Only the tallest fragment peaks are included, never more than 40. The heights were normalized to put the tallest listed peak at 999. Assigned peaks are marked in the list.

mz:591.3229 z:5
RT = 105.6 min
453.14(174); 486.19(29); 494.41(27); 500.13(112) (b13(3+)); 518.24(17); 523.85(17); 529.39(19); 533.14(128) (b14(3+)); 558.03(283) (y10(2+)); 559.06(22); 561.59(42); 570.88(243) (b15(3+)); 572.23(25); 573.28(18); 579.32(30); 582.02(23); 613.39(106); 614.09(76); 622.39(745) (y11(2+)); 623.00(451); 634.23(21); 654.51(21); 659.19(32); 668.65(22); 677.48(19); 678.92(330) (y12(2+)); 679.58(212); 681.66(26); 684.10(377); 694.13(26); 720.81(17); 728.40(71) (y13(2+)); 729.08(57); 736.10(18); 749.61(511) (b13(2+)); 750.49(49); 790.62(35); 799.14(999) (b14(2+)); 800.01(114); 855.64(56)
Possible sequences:
- TEWLDGKHVVFGQVIEGLNVVKDIEK | 0.60

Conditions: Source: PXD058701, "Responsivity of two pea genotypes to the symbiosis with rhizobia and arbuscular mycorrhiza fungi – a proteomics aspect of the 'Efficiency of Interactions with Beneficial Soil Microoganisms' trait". Species: Lathyrus oleraceus. The sample: strain: k-3358 (low responsive); material: root; treatment: non-inoculated control; time: 4 weeks growth; medium: non-sterile soil. The protease here was trypsin. For these measurements the instrument was LTQ Orbitrap and fragmentation was done by CID. Expect fragment mass errors of up to 0.5 m/z.